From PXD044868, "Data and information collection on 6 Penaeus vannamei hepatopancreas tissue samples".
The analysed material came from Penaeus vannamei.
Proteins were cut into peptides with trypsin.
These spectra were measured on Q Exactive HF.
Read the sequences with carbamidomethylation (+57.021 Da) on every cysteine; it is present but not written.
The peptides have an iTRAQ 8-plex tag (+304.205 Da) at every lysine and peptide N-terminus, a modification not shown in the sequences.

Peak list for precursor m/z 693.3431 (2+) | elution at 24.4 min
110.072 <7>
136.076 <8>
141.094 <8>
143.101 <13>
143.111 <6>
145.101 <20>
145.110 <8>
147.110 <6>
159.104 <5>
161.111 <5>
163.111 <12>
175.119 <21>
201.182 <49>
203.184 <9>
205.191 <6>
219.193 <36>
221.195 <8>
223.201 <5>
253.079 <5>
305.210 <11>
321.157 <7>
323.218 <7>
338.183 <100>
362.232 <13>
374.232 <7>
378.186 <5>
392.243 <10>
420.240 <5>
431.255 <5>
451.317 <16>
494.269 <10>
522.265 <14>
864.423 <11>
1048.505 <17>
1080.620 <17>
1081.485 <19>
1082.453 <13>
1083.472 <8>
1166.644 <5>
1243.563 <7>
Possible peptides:
1) GCPNSLDYR | 0.98
Modifications: only the fixed ones | Molecular formula: C51[13C]7H92N17[15N]O19S | Monoisotopic mass: 1384.6712 Da | Error: +0.3 ppm | Protein: Inorganic pyrophosphatase (C7M84_006569, A0A3R7PKM8) | Taxon: Penaeus vannamei | Observed mass: 1384.672 Da
Labelled peaks: imm(Y) at 136.08 | y1 at 175.12 | y2-NH3 at 321.16 | y2 at 338.18 | b1 at 362.23 | a2 at 494.27 | b2 at 522.27 | y7 at 864.42 | b7 at 1048.51